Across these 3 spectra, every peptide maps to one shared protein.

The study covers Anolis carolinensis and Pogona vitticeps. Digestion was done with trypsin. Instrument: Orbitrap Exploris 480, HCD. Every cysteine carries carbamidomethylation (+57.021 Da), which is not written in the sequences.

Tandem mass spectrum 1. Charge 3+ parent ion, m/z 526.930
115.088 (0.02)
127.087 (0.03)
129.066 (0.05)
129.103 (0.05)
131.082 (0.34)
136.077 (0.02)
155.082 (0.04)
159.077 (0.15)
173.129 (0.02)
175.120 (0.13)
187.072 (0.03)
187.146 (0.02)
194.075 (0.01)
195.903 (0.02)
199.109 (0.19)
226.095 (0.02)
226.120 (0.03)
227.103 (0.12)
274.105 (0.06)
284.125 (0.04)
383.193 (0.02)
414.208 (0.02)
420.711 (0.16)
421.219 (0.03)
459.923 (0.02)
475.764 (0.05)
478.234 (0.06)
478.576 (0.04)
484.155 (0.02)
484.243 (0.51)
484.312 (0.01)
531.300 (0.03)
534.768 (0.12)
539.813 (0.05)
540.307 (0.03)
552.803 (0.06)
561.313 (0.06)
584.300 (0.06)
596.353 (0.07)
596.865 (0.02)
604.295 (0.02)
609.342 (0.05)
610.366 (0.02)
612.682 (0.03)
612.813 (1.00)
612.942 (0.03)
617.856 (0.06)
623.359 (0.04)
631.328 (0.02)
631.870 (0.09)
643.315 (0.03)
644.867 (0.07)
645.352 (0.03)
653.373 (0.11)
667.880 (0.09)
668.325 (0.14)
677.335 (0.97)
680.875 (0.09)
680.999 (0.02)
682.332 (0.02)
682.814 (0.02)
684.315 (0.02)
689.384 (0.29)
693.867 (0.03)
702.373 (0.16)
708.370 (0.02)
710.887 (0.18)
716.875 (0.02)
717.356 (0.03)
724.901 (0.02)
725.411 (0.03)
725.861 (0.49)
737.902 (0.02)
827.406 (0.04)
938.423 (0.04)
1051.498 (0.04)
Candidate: GAPEGVIDRCSYVR [0.99]
Labelled peaks: 129.07 b2, 136.08 immonium Y, 159.08 internal EG-CO, 175.12 y1, 187.07 internal EG, 199.11 internal PE-CO, 226.12 b3, 227.10 internal PE, 284.13 internal PEG, 383.19 internal PEGV, 420.71 y6++, 484.24 y12+++, 534.77 y8++, 584.30 y9++, 604.30 y10-NH3++, 612.81 y10++, 668.33 y11-H2O++, 677.34 y11++, 684.32 y5, 725.86 y12++, 938.42 y7-NH3, 1051.50 y8-NH3

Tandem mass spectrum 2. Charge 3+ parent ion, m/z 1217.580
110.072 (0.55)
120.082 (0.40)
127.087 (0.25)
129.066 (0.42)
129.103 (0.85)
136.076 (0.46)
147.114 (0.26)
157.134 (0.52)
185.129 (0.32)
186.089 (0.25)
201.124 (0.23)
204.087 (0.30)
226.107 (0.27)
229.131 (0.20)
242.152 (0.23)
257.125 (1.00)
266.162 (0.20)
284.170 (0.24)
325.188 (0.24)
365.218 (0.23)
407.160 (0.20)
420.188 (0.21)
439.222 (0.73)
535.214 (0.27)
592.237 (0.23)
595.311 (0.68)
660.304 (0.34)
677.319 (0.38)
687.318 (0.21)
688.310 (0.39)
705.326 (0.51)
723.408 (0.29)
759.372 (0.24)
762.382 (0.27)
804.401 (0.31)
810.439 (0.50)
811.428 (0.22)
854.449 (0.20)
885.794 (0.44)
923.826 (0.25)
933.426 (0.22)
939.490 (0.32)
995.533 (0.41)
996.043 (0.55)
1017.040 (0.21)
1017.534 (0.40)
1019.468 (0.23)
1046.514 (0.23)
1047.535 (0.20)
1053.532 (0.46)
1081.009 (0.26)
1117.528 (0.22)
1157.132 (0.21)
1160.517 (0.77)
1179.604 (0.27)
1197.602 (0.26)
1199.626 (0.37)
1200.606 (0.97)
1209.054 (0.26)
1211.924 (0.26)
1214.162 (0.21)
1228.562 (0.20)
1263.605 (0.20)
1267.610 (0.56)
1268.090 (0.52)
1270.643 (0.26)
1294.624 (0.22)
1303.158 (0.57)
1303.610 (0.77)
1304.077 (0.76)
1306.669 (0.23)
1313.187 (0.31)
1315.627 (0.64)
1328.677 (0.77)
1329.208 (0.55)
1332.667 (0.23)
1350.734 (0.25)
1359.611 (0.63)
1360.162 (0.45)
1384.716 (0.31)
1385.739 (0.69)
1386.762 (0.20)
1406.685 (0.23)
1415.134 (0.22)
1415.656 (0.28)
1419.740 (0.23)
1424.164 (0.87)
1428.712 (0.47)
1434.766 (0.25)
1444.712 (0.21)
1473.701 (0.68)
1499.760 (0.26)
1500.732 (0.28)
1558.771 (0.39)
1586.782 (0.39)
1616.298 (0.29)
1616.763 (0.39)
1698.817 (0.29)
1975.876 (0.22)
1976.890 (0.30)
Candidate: AGQYDGLVELATICALCNDSALDFNESKGVYEK [0.99]
Labelled peaks: 120.08 immonium F, 129.07 b2, 129.10 y1-H2O, 136.08 immonium Y, 147.11 y1, 229.13 a3, 257.13 b3, 407.16 internal QYD, 420.19 b4, 439.22 y3, 535.21 b5, 592.24 b6, 595.31 y5, 687.32 b7-H2O, 688.31 b7-NH3, 705.33 b7, 723.41 y6, 804.40 b8, 810.44 y7, 933.43 b9, 939.49 y8, 1046.51 b10, 1053.53 y9, 1160.52 y20++, 1200.61 y10, 1211.92 p-NH3+++, 1267.61 y22++, 1315.63 y11, 1415.66 y25-NH3++, 1424.16 y25++, 1428.71 y12, 1473.70 y26++, 1499.76 y13, 1558.77 y28++, 1586.78 y14, 1616.30 y29++, 1975.88 y17, 1976.89 y17 M+1

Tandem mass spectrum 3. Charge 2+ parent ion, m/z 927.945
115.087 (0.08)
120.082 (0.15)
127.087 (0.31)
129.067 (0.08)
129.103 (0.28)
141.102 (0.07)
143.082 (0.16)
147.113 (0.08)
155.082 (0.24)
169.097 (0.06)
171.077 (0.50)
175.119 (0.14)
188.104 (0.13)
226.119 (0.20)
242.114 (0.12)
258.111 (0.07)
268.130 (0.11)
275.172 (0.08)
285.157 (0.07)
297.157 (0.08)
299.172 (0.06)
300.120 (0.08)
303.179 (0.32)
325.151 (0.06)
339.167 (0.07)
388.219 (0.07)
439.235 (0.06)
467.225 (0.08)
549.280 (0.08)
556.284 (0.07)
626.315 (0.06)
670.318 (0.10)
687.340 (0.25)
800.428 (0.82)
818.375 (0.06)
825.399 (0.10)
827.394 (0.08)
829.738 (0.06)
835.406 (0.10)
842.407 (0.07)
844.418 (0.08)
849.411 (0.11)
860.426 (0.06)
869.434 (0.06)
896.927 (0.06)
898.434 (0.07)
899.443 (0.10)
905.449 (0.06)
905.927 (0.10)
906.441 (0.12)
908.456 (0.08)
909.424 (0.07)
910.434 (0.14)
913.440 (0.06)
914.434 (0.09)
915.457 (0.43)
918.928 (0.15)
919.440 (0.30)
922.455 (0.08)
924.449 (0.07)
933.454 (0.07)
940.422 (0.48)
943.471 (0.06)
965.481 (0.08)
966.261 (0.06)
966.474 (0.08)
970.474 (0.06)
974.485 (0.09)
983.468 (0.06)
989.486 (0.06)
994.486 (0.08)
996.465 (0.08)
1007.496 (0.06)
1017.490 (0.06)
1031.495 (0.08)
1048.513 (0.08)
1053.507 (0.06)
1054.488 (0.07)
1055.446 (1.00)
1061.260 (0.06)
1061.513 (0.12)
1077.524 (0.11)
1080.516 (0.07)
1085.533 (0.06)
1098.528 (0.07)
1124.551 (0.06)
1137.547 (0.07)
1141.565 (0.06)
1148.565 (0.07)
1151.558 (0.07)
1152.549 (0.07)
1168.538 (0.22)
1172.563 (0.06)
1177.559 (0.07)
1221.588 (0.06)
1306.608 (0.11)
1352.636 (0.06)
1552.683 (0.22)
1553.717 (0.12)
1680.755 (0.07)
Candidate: AYTGREFDDLPSAEQR [0.90]
Labelled peaks: 120.08 immonium F, 175.12 y1, 258.11 internal EQ, 303.18 y2, 549.28 b5, 670.32 y6-NH3, 687.34 y6, 800.43 y7, 825.40 b7, 898.43 y8-NH3, 915.46 y8, 918.93 p-H2O++, 940.42 b8, 1055.45 b9, 1168.54 b10, 1177.56 y10, 1306.61 y11, 1552.68 b14, 1680.76 b15

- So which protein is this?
  Calcium-transporting ATPase (ATP2A1, A0ABM5GSL3, Pogona vitticeps).

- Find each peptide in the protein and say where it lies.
  AGQYDGLVELATICALCNDSALDFNESKGVYEK (404-436), GAPEGVIDRCSYVR (516-529), AYTGREFDDLPSAEQR (652-667).

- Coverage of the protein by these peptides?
  63 of the 1002 residues, or 6%.